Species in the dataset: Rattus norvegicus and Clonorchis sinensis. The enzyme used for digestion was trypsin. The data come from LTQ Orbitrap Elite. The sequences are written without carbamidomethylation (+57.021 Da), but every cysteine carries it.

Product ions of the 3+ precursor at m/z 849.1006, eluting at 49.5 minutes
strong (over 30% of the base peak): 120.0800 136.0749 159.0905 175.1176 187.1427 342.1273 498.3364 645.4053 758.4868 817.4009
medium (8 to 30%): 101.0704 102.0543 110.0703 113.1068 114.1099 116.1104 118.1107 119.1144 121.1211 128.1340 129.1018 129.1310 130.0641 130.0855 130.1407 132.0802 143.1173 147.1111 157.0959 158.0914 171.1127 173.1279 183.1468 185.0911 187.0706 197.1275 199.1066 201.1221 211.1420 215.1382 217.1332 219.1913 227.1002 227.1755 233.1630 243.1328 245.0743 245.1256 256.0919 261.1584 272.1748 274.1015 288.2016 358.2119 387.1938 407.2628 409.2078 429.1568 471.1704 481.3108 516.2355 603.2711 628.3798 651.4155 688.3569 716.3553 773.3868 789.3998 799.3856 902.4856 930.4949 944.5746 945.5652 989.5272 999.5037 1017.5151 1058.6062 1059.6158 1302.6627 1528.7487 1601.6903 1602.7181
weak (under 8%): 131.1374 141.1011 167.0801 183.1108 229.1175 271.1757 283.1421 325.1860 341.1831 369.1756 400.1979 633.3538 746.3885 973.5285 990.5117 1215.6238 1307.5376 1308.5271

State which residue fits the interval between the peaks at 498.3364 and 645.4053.
Gap of 147.0689 observed, consistent with residue mass 147.0684 for phenylalanine (F).

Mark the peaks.
175.1176 (y1) | 288.2016 (y2) | 498.3364 (y4) | 645.4053 (y5) | 758.4868 (y6) | 944.5746 (y7) | 1058.6062 (y8) | 1302.6627 (y10) | 387.1938 (b3) | 516.2355 (b4) | 603.2711 (b5) | 716.3553 (b6) | 817.4009 (b7) | 409.2078 (b7++) | 930.4949 (b8) | 1017.5151 (b9) | 158.0914 (y1-NH3) | 271.1757 (y2-NH3) | 481.3108 (y4-NH3) | 628.3798 (y5-NH3) | 799.3856 (b7-H2O) | 400.1979 (b7-H2O++) | 999.5037 (b9-H2O) | 688.3569 (a6) | 902.4856 (a8) | 989.5272 (a9) | 342.1273 (int. PED) | 358.2119 (int. IFP) | 429.1568 (int. SPED) | 471.1704 (int. PEDE) | 102.0543 (immonium E) | 120.0800 (immonium F) | 159.0905 (immonium W) | 1059.6158 (y8 M+1)

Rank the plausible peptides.
- RTEESITLSPEDENWIFPLIR [99%]

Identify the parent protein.
Uncharacterized protein (CSKR_110861, A0A8T1MT32, Clonorchis sinensis), residues 309 to 329; it is shared, with other genes numbering 1.

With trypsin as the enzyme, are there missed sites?
1, C-terminal to R1.

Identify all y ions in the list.
y1, y2, y4, y5, y6, y7, y8 and y10.

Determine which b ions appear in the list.
b3, b4, b5, b6, b7, b8 and b9.